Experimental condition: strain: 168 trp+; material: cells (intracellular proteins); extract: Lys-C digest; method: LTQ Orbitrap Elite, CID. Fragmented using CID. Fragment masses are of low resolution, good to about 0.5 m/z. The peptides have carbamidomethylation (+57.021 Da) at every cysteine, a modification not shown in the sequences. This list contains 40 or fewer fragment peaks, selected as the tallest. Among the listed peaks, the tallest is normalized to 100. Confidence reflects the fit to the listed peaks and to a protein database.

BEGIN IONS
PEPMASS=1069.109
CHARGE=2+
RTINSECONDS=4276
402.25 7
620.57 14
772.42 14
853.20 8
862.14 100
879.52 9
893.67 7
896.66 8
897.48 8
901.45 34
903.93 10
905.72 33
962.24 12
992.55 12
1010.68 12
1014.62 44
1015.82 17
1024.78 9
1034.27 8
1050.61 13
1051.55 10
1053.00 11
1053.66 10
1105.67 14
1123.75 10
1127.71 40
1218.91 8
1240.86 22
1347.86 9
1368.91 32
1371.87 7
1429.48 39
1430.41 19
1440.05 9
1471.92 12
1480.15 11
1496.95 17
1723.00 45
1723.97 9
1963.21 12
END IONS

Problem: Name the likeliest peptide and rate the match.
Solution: ITLSPEGAQLLLEEIQAALK
Confidence: 99%

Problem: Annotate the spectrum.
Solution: 402.25 = y4; 772.42 = y7; 901.45 = y8; 1014.62 = y9; 1127.71 = y10; 1240.86 = y11; 1368.91 = y12; 1440.05 = y13; 1496.95 = y14; 1723.00 = y16; 862.14 = y16^2; 905.72 = y17^2; 962.24 = y18^2; 897.48 = b9; 1010.68 = b10; 1123.75 = b11; 853.20 = y16-H2O^2; 896.66 = y17-H2O^2; 879.52 = b9-H2O; 992.55 = b10-H2O; 1105.67 = b11-H2O; 1218.91 = b12-H2O; 1347.86 = b13-H2O; 1963.21 = a19; 1015.82 = y9 iso1; 1723.97 = y16 iso1

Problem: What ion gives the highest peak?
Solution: Peak m/z 862.14 -> y16^2: the last 16 residues (PEGAQLLLEEIQAALK), charge 2+.

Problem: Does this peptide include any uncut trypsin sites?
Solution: It has none.